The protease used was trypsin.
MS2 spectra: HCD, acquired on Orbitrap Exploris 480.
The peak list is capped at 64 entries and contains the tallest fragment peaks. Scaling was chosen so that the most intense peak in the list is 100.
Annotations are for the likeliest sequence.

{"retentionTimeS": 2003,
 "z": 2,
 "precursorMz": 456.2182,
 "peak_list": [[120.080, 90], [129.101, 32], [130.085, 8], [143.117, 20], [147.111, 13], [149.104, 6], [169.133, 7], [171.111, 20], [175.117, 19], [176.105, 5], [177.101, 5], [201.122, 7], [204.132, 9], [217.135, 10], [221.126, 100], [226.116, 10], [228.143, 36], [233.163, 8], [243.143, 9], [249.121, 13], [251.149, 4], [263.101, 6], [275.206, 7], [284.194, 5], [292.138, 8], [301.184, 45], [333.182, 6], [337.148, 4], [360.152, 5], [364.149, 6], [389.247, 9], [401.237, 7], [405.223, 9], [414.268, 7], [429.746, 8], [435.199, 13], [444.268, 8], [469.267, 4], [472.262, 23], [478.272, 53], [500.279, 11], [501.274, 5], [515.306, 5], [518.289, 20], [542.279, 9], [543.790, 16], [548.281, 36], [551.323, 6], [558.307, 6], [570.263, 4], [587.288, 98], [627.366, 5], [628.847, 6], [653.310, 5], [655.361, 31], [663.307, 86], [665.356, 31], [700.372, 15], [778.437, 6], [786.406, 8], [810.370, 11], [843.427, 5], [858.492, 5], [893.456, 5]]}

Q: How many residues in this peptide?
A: A total of 7 residues.

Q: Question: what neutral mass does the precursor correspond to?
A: The m/z less the proton mass (1.00728), all multiplied by 2, is 910.422 Da.

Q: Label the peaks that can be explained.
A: 175.117 = y1; 435.199 = y3; 548.281 = y4; 663.307 = y5; 810.370 = y6; 249.121 = b2; 364.149 = b3; 221.126 = a2; 120.080 = imm F

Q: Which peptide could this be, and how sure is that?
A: TFDLMER
Certainty: probable
Probable co-eluting peptide: RAPFDLFENKK (3+, m/z 455.58): 147.111 = y1; 228.143 = b2; 275.206 = y2; 389.247 = y3; 472.262 = b4; 518.289 = y4; 587.288 = b5; 665.356 = y5; 700.372 = b6; 778.437 = y6